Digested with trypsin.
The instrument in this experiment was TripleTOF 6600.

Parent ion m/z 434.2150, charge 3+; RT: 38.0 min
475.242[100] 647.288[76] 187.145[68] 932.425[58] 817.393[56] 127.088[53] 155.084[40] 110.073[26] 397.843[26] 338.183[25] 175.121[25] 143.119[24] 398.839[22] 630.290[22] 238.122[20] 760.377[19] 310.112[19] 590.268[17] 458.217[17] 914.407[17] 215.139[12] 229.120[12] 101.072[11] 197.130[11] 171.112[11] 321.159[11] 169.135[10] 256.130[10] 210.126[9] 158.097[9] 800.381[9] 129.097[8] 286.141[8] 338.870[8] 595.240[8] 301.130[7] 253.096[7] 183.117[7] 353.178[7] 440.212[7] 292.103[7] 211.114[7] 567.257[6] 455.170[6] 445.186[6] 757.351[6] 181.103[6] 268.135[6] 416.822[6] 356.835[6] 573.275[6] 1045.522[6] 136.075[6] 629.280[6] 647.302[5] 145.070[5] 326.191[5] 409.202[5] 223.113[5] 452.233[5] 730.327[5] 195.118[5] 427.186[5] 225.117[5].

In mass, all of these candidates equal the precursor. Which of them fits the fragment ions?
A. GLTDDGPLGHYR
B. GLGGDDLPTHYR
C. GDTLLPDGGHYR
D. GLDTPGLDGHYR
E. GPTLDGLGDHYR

Candidate E: GPTLDGLGDHYR. Matches (b and y ions) = 5 for A, 5 for B, 4 for C, 10 for D and 13 for E.

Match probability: 99%
Explained peaks: H immonium (110.073) | a(2) (127.088) | Y immonium (136.075) | internal GL-CO (143.119) | b(2) (155.084) | internal GL (171.112) | y(1) (175.121) | internal TL-CO (187.145) | internal TL-H2O (197.130) | internal TL (215.139) | internal LD (229.120) | y(3) 2+ (238.122) | b(3) (256.130) | internal LDG (286.141) | internal HY (301.130) | y(2)-NH3 (321.159) | y(2) (338.183) | y(7) 2+ (409.202) | y(3)-NH3 (458.217) | y(3) (475.242) | y(4) (590.268) | y(5)-H2O (629.280) | y(5) (647.288) | y(6) (760.377) | y(7)-NH3 (800.381) | y(7) (817.393) | y(8)-H2O (914.407) | y(8) (932.425) | y(9) (1045.522)